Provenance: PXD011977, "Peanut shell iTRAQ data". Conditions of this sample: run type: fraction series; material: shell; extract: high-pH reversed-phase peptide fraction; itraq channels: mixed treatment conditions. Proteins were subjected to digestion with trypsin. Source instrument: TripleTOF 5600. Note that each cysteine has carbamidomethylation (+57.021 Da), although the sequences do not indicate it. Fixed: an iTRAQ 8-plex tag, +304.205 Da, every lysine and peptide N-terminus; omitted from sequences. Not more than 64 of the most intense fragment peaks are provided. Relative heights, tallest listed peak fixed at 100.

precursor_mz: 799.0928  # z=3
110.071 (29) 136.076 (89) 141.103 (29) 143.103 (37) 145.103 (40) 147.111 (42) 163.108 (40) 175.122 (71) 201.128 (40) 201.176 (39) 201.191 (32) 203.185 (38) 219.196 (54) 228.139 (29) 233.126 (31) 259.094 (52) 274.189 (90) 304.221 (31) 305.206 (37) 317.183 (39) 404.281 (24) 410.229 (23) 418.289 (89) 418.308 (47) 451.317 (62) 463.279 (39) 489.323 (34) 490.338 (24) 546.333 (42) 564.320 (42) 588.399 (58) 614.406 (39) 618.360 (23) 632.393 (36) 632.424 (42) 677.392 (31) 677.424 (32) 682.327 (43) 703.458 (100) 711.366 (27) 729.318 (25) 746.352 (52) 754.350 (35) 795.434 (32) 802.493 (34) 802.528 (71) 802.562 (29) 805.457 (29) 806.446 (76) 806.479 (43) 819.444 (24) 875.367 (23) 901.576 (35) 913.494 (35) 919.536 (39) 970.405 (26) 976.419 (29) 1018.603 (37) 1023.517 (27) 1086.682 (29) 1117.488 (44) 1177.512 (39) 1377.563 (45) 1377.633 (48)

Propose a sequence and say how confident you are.
1. SATIEIVPYFTDSFGNSSR, 99%

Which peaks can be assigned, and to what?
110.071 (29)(n/a) 136.076 (89)(immonium Y) 141.103 (29)(n/a) 143.103 (37)(n/a) 145.103 (40)(n/a) 147.111 (42)(n/a) 163.108 (40)(n/a) 175.122 (71)(y1) 201.128 (40)(n/a) 201.176 (39)(n/a) 201.191 (32)(n/a) 203.185 (38)(n/a) 219.196 (54)(n/a) 228.139 (29)(n/a) 233.126 (31)(n/a) 259.094 (52)(n/a) 274.189 (90)(n/a) 304.221 (31)(n/a) 305.206 (37)(n/a) 317.183 (39)(n/a) 404.281 (24)(n/a) 410.229 (23)(n/a) 418.289 (89)(n/a) 418.308 (47)(n/a) 451.317 (62)(n/a) 463.279 (39)(b2) 489.323 (34)(n/a) 490.338 (24)(n/a) 546.333 (42)(n/a) 564.320 (42)(b3) 588.399 (58)(n/a) 614.406 (39)(n/a) 618.360 (23)(n/a) 632.393 (36)(n/a) 632.424 (42)(n/a) 677.392 (31)(n/a) 677.424 (32)(b4) 682.327 (43)(n/a) 703.458 (100)(n/a) 711.366 (27)(n/a) 729.318 (25)(n/a) 746.352 (52)(n/a) 754.350 (35)(y7) 795.434 (32)(n/a) 802.493 (34)(n/a) 802.528 (71)(n/a) 802.562 (29)(n/a) 805.457 (29)(n/a) 806.446 (76)(b5) 806.479 (43)(n/a) 819.444 (24)(n/a) 875.367 (23)(n/a) 901.576 (35)(n/a) 913.494 (35)(n/a) 919.536 (39)(b6) 970.405 (26)(y9) 976.419 (29)(n/a) 1018.603 (37)(b7) 1023.517 (27)(n/a) 1086.682 (29)(n/a) 1117.488 (44)(y10) 1177.512 (39)(n/a) 1377.563 (45)(n/a) 1377.633 (48)(y12)
Probable co-eluting peptide: ILTAVVQGMNSTEENNDVR, charge 3, m/z 798.75; its peaks: y2 at 274.189, b3 at 632.424, b4 at 703.458, b5 at 802.528, b8 at 1086.682